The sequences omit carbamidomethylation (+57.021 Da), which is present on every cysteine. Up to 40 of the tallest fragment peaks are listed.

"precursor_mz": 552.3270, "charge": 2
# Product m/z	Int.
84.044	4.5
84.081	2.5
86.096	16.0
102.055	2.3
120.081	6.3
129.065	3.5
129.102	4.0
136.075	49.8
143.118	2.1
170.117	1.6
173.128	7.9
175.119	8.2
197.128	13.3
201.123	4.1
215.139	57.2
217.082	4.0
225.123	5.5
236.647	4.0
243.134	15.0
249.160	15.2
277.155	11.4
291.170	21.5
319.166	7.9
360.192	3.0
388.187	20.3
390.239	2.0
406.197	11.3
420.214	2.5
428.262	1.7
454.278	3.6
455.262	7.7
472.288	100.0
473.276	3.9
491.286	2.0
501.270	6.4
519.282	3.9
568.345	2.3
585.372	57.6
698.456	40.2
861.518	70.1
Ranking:
1. EIYLLPTVR, 0.99
Elemental formula: C52H86N12O14
Explained intensity: 87%
Source protein: Vacuolar protein sorting-associated protein 13 VPS13 adaptor binding domain-containing protein (KIW84_042736, A0A9D4XGB1)
Position in protein: 2134-2142
Protein's organism: Pisum sativum
Precursor neutral mass: 1102.639 Da
Explained peaks:
mz,ion
472.288,y4
861.518,y7
585.372,y5
215.139,a2
136.075,immonium Y
698.456,y6
388.187,b3-18
86.096,immonium L/I
249.160,IY-28 internal
243.134,b2
277.155,IY internal
406.197,b3
175.119,y1
173.128,TV-28 internal
455.262,y4-17
501.270,b4-18
225.123,b2-18
84.044,immonium E-18
201.123,TV internal
236.647,y4^2+
519.282,b4
454.278,y4-18
102.055,a1
568.345,y5-17
390.239,IYL internal
491.286,a4

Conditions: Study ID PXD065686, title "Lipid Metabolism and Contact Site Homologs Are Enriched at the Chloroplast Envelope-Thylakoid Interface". Origin (species): Lathyrus oleraceus. Experimental condition: material: chloroplast membrane fraction; extract: sucrose gradient membrane fraction, in-gel tryptic digest. The proteins underwent trypsin digestion. MS used: Orbitrap Eclipse.